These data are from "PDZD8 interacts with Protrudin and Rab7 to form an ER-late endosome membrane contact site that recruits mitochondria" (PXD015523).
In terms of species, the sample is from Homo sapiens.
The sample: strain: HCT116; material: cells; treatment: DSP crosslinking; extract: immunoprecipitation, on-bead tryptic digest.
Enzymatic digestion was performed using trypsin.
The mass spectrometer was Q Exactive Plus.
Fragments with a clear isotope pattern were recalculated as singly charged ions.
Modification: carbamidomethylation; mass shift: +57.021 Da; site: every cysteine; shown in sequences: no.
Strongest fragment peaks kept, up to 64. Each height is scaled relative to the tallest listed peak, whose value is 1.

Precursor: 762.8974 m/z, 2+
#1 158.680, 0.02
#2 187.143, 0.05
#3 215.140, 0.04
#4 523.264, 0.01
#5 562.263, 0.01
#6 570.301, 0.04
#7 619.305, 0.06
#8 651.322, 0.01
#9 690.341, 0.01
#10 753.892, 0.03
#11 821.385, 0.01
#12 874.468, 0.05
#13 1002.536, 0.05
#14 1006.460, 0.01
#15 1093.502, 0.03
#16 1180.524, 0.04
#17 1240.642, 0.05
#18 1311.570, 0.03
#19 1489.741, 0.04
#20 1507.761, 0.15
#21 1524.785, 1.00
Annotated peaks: 874.468: y9+; 1002.536: y10+; 570.301: y11++; 1240.642: y12+; 523.264: b5+; 651.322: b6+; 753.892: p-H2O++; 1524.785: p+
Candidate: NGLTHQLGGLSQGSR
Certainty: 90%
Modifications: none
Calculated monoisotopic mass: 1523.7805 Da
Precursor error: -0.1 ppm
Matched intensity: 71%
From protein: NF-kappa-B-activating protein (NKAP, Q8N5F7)
Taxon: Homo sapiens